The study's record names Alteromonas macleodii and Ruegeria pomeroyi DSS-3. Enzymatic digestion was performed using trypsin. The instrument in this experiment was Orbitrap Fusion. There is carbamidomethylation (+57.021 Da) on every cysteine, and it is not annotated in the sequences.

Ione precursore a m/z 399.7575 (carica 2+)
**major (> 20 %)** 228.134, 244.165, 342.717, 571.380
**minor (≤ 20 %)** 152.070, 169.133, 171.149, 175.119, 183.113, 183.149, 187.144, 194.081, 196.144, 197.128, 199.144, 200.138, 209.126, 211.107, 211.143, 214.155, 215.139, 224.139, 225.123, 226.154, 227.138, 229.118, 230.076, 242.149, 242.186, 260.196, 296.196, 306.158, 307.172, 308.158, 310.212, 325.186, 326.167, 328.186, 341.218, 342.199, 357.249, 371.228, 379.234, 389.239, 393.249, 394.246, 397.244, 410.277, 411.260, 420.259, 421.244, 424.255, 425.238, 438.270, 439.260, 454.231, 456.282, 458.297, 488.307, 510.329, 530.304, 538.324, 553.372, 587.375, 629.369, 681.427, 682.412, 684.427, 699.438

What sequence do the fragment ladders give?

A precursor at m/z 399.7575 with charge 2+ means a neutral mass of 797.500 Da.

y ions read from the C-terminal end; the starting point is water plus a proton (19.018):
y2 244.165: +225.147 = a gap (could be K + P, in either order)
y3 357.249: +113.084 = L/I
y4 458.297: +101.048 = T
y5 571.380: +113.083 = L/I
y6 699.438: +128.058 = Q
What is left from the last y ion to MH+: 99.07 = V

The b ions, taken from the N-terminus, build up from a proton (1.007):
b2 228.134: +227.127 = a gap (could be A + R, or L/I + N, or Q + V, in either order)
b3 341.218: +113.084 = L/I

The steps fix VQLTL{225.147}, where a mass stands for residues that they leave open. I and L are not distinguished.

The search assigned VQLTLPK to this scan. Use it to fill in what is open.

PK accounts for the 225.147 gap (calc. 225.148).
Its calculated mass is 797.501 Da, and the precursor gives 797.500.

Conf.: 0.99
Interpreted peaks: internal-LT-CO = 187.144, internal-LT-H2O = 197.128, a2 = 200.138, b2-NH3 = 211.107, internal-QL-CO = 214.155, internal-LT = 215.139, y2-H2O = 226.154, y2-NH3 = 227.138, b2 = 228.134, internal-QL = 242.149, y2 = 244.165, b3 = 341.218, y3 = 357.249, b4-H2O = 424.255, b4-NH3 = 425.238, internal-QLTL = 456.282, y4 = 458.297, b5-NH3 = 538.324, y5-H2O = 553.372, y5 = 571.380, y6-H2O = 681.427, y6-NH3 = 682.412, y6 = 699.438
Probable second peptide in the scan: IPVVELK/2 at m/z 399.26, with b2 = 211.143, y2 = 260.196, b3 = 310.212, y3 = 389.239, y4 = 488.307, y5 = 587.375, y6 = 684.427